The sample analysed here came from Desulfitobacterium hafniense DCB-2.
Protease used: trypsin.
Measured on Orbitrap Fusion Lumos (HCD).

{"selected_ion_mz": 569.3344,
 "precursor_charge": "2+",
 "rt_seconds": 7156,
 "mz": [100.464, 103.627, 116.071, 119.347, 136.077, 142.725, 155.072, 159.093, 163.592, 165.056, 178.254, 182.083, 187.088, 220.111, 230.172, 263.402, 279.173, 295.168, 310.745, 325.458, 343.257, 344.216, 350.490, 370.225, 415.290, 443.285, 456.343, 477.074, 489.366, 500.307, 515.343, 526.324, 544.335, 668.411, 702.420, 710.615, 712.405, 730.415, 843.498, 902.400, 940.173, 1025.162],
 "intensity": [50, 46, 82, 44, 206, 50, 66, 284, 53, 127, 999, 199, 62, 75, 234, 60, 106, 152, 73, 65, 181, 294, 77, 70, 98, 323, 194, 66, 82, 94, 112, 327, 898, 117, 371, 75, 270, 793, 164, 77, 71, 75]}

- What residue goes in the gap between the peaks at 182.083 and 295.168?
  The step is 113.085; leucine or isoleucine (L/I) has residue mass 113.084 and matches it.

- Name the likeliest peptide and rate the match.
  (tmt)-NVTWILY
Match confidence: very strong, 99%
Close rivals: nothing close

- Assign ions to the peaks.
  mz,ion
544.335,b3+
730.415,b4+
702.420,a4+
526.324,b3-H2O+
443.285,b2+
344.216,b1+
159.093,imm W
712.405,b4-H2O+
230.172,cleaved tag
136.077,imm Y
182.083,y1+
843.498,b5+
295.168,y2+
415.290,a2+

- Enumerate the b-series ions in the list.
  b1, b2, b3, b4 and b5.

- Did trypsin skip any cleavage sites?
  No site was missed.

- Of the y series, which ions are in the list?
  y1 and y2.

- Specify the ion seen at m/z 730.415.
  The signal at m/z 730.415 corresponds to b4+, namely the first 4 residues (NVTW), charge 1+.